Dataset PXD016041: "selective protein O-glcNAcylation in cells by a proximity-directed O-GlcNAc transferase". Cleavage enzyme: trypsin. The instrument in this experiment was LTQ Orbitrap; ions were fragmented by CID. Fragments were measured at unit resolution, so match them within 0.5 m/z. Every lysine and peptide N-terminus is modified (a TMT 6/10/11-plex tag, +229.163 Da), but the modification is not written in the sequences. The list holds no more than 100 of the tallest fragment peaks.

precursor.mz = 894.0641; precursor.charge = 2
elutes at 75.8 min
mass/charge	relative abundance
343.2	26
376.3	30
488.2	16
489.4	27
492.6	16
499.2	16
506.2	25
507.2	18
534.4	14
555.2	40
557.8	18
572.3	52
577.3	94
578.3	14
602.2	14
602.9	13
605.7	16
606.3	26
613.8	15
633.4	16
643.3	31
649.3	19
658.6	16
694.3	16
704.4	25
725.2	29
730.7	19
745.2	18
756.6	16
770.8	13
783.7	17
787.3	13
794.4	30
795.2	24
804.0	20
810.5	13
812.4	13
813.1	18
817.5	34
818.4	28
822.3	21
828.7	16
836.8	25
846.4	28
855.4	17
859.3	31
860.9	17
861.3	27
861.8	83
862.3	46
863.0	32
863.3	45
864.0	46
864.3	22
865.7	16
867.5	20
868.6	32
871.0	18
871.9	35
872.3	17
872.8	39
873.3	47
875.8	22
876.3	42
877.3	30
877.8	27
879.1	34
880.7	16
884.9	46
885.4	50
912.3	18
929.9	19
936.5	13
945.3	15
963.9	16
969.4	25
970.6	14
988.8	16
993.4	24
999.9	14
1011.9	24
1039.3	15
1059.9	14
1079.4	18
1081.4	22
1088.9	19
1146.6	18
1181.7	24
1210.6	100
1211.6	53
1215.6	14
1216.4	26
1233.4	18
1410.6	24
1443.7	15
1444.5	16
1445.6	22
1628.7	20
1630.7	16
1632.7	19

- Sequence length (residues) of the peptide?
  Residues: 12.

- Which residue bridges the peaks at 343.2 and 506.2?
  The spacing comes out at 163.0. That corresponds to tyrosine (Y), residue mass 163.1.

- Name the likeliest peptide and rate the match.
  LYAPPFILAPVK
Confidence in the match: 0.98

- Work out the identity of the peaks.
  m/z 1210.6: y9
m/z 577.3: b3
m/z 1211.6: y9+i
m/z 572.3: y3
m/z 885.4: precursor-H2O²⁺
m/z 643.3: y4
m/z 376.3: y1
m/z 343.2: b1
m/z 506.2: b2
m/z 488.2: b2-H2O
m/z 756.6: y5
m/z 1215.6: b9
m/z 578.3: b3+i

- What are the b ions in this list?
  b1, b2, b3 and b9.

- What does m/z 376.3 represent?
  Identity of m/z 376.3: y1 - the last residue (K), charge 1+.